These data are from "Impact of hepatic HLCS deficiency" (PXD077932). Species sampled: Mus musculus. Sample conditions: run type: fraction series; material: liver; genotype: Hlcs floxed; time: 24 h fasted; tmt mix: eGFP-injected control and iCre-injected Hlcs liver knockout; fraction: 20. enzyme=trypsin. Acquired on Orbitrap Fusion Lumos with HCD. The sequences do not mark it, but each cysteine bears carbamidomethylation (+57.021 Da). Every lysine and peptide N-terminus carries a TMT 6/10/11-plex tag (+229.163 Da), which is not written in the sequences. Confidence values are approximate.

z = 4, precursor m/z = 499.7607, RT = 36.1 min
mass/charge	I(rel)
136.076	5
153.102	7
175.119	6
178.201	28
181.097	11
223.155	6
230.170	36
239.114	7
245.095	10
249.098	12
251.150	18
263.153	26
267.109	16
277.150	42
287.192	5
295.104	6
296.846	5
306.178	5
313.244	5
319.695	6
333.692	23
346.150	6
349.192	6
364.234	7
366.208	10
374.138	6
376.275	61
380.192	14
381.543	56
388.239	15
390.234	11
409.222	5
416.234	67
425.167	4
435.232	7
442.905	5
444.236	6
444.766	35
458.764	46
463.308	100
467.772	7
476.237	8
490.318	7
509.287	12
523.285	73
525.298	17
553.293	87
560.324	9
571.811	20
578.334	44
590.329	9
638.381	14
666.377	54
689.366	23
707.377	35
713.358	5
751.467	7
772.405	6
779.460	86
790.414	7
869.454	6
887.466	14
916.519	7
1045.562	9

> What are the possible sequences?
GEHLLHEPM[Oxidation]EDSK
Confidence in the match: confident, 99%

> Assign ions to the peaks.
  223.155 y2-H2O++
  230.170 cleaved tag
  239.114 int EH-CO
  245.095 int PM[Oxidation]
  249.098 int EH-H2O
  251.150 int HL
  267.109 int EH
  277.150 b3++
  287.192 b1
  306.178 b6+++
  333.692 b4++
  349.192 b7+++
  364.234 int HLL
  374.138 int EPM[Oxidation]
  376.275 y1
  380.192 int EHL
  381.543 b8+++
  388.239 a2
  390.234 b5++
  416.234 b2
  444.236 y6-CH4SO++
  458.764 b6++
  463.308 y2
  476.237 y6++
  523.285 b7++
  525.298 a3
  553.293 b3
  560.324 y3-H2O
  571.811 b8++
  578.334 y3
  638.381 a4
  666.377 b4
  689.366 y4-H2O
  707.377 y4
  713.358 y10-H2O++
  751.467 a5
  779.460 b5
  790.414 y5-CH4SO
  887.466 y6-CH4SO
  916.519 b6
  1045.562 b7